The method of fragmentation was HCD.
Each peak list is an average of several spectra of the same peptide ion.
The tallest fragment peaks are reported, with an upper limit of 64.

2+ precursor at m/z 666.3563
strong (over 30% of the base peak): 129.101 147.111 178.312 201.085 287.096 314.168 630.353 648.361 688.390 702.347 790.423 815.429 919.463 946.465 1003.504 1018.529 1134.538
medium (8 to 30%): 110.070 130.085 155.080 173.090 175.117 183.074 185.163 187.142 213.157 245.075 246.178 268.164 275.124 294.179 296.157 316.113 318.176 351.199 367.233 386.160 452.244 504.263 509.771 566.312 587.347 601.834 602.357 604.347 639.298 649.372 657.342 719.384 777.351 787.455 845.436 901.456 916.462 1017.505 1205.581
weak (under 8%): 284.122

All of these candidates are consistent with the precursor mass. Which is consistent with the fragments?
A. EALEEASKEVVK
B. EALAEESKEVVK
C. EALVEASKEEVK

Choice C, EALVEASKEEVK. The b and y ion matches total 8 for A, 8 for B and 12 for C.

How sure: near certain
Peak labels: 129.101: y1-18; 130.085: y1-17; 147.111: y1; 173.090: a2; 183.074: b2-18; 185.163: internal LV-28; 201.085: b2; 213.157: internal LV; 246.178: y2; 296.157: b3-18; 314.168: b3; 504.263: y4; 509.771: y9^2+; 566.312: y10^2+; 601.834: y11^2+; 657.342: parent-18^2+; 719.384: y6; 790.423: y7; 901.456: y8-18; 919.463: y8; 1018.529: y9